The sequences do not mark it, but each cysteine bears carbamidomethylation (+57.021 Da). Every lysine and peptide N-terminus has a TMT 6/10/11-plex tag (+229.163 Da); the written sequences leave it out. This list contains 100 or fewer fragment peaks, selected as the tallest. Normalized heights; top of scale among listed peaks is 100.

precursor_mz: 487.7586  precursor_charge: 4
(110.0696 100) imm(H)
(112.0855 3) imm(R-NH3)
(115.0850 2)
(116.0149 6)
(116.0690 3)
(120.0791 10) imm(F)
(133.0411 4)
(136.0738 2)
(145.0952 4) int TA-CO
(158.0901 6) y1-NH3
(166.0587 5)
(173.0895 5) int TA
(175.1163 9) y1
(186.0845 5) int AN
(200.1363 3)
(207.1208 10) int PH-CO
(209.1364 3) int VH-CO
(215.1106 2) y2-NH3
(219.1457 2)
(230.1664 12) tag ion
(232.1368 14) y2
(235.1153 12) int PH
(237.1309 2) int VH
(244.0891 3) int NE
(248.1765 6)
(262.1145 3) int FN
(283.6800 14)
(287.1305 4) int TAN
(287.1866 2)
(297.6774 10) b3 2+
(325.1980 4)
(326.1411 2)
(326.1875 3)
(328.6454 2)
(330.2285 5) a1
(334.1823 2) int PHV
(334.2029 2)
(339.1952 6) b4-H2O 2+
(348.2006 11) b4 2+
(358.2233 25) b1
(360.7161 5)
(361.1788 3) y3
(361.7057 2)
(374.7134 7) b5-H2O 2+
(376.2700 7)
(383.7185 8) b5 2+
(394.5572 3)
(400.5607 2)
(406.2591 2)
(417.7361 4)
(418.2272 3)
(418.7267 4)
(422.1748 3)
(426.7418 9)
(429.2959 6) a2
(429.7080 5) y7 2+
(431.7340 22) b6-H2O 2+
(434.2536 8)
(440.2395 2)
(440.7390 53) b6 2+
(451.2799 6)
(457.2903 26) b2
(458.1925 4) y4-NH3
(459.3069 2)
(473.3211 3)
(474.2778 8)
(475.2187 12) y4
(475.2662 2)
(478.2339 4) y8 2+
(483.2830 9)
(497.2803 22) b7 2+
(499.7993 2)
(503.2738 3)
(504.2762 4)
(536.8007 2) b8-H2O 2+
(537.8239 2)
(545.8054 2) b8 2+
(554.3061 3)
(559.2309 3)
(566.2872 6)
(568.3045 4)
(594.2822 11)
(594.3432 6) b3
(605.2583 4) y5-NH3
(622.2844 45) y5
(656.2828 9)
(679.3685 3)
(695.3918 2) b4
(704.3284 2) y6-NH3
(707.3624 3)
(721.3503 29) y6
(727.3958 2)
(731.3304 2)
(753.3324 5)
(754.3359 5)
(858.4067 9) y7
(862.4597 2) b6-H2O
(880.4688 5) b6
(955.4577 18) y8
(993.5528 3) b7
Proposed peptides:
#1 QVHTANLPHVFNEGR - high
PTMs: only the fixed ones; Formula: C83[13C]4H135N26[15N]O24; Monoisotopic mass: 1947.0278 Da; Mass error: -11.5 ppm; Bond coverage: 14 of 14; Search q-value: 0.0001; Source protein: OTU domain-containing protein 7A (Otud7a, Q8R554); Organism: Mus musculus
Looks chimeric with: GFCLPPHCSR [z=3] - y3 at 422.1748; b2 at 434.2536; y4 at 559.2309; b3 at 594.2822; y5 at 656.2828; b4 at 707.3624; y6 at 753.3324

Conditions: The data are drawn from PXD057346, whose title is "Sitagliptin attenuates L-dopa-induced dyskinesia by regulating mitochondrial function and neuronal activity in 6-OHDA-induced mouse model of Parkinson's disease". Taxonomy: Mus musculus. The proteins had been digested by trypsin. The fragmentation method was HCD, and the measurements were made on Orbitrap Exploris 240.